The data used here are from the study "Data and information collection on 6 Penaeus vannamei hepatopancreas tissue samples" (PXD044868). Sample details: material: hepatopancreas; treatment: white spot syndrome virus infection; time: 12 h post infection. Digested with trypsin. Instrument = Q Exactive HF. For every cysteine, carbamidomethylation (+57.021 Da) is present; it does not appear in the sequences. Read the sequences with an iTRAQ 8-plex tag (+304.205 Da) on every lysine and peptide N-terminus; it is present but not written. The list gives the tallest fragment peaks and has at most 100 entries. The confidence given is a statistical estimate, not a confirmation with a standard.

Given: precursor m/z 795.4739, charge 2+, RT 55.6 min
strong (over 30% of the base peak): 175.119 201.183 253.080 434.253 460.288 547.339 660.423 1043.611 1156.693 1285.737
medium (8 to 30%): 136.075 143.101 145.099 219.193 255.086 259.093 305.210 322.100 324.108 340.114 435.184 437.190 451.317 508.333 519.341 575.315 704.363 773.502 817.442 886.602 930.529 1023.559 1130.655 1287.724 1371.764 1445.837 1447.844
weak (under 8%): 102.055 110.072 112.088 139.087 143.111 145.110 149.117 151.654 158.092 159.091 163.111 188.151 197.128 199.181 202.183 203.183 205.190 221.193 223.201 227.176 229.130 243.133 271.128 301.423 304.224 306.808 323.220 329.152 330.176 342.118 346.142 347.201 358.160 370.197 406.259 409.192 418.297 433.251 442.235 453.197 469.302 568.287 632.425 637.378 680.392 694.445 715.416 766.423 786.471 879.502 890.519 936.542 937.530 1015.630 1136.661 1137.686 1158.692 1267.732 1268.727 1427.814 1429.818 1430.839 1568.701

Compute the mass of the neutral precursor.
1588.933 Da, where the mass equals 2 times (m/z − 1.00728).

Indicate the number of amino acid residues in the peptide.
11 residues in total.

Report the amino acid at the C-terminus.
Arginine (R)

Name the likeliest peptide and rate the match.
EILILEDLTAR
Reliability: 0.99

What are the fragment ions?
ion	m/z
imm(E)	102.055
imm(R-NH3)	112.088
y1-NH3	158.092
y1	175.119
int(IL-CO)	199.181
int(IL)	227.176
y2-NH3	229.130
int(LE)	243.133
whole tag	305.210
y3-NH3	330.176
y3	347.201
int(LED)	358.160
a1	406.259
b1	434.253
y4	460.288
int(LILE)	469.302
a2	519.341
b2	547.339
y5	575.315
a3	632.425
b3	660.423
y6	704.363
b4	773.502
prec-H2O^2	786.471
y7	817.442
b5	886.602
y8	930.529
b6	1015.630
y9	1043.611
b7	1130.655
y10	1156.693

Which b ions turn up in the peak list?
b1, b2, b3, b4, b5, b6 and b7.

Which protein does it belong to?
CHK kinase-like domain-containing protein (C7M84_007592, A0A423TBV3), residues 284 to 294; it is shared, with other genes numbering 3.

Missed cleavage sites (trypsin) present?
No missed cleavages.

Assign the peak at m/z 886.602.
m/z 886.602 is b5: the first 5 residues (EILIL), charge 1+.